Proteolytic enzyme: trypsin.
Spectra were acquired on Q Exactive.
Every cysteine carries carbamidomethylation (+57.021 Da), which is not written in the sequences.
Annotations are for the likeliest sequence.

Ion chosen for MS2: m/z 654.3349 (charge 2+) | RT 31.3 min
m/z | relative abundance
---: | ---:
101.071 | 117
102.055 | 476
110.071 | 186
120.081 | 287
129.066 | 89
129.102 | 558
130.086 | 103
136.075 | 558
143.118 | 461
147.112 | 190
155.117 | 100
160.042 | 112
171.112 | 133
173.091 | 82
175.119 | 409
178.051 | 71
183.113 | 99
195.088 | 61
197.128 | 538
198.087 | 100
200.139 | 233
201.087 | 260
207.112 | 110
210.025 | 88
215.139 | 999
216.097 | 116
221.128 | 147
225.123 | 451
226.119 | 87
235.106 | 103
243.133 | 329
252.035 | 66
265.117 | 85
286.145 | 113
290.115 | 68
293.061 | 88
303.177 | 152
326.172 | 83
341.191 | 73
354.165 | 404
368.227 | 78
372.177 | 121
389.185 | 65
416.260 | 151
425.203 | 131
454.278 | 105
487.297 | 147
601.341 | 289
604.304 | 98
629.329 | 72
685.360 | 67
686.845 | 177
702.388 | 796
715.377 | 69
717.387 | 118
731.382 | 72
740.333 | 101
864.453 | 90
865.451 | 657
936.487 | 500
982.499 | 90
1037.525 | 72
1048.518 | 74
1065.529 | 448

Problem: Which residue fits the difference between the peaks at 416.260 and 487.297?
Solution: Subtraction gives 71.037, which matches the residue mass of alanine (A) (71.037).

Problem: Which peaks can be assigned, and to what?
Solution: 175.119 is y(1), 303.177 is y(2), 416.260 is y(3), 487.297 is y(4), 601.341 is y(5), 702.388 is y(6), 865.451 is y(7), 936.487 is y(8), 1065.529 is y(9), 243.133 is b(2), 372.177 is b(3), 685.360 is y(6)-NH3, 225.123 is b(2)-H2O, 354.165 is b(3)-H2O, 425.203 is b(4)-H2O, 102.055 is a(1), 215.139 is a(2), 173.091 is internal EA-CO, 198.087 is internal TN-H2O, 201.087 is internal EA, 207.112 is internal AY-CO, 216.097 is internal TN, 235.106 is internal AY, 265.117 is internal YT, 101.071 is imm(Q), 136.075 is imm(Y)

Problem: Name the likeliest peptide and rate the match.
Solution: ELEAYTNAIQR [99%]

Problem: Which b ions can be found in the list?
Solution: b2 and b3.